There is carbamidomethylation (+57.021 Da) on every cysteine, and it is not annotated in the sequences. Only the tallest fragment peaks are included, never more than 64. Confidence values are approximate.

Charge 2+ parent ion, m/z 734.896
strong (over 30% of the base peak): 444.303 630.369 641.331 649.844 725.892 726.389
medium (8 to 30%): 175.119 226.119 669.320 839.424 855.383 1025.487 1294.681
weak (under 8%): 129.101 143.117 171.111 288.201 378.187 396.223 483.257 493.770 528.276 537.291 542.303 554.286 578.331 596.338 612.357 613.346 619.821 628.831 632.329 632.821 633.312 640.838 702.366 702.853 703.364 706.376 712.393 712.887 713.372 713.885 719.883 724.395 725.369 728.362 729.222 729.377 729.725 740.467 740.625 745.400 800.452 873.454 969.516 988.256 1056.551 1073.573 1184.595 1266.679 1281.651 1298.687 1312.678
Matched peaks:
143.117 → a2
171.111 → b2
175.119 → y1
226.119 → int. PQ
288.201 → y2
396.223 → b4
444.303 → y3
483.257 → b5
493.770 → y8++
528.276 → y9-H2O++
537.291 → y9++
542.303 → y4-NH3
578.331 → b6-H2O
596.338 → b6
612.357 → y5-H2O
613.346 → y5-NH3
630.369 → y5
640.838 → y11-H2O++
641.331 → y11-NH3++
649.844 → y11++
669.320 → int. PQSLQD
706.376 → y12++
724.395 → b7
725.892 → precursor-H2O++
726.389 → precursor-NH3++
728.362 → y6-NH3
745.400 → y6
839.424 → b8
873.454 → y7
969.516 → y8-NH3
1025.487 → b10
1056.551 → y9-NH3
1073.573 → y9
1184.595 → y10-NH3
1266.679 → a12
1281.651 → y11-NH3
1294.681 → b12
1298.687 → y11
Peptide call: GLPQSLQDADRLR
Certainty: 99%
Mods: none | Elemental formula: C61H105N21O21 | Calculated monoisotopic mass: 1467.7794 Da | Cleavages seen: 10 of 12 | Neutral mass: 1467.777 Da

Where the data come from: Fragmentation mode: HCD. No biological sample was used; the peptides were synthesised.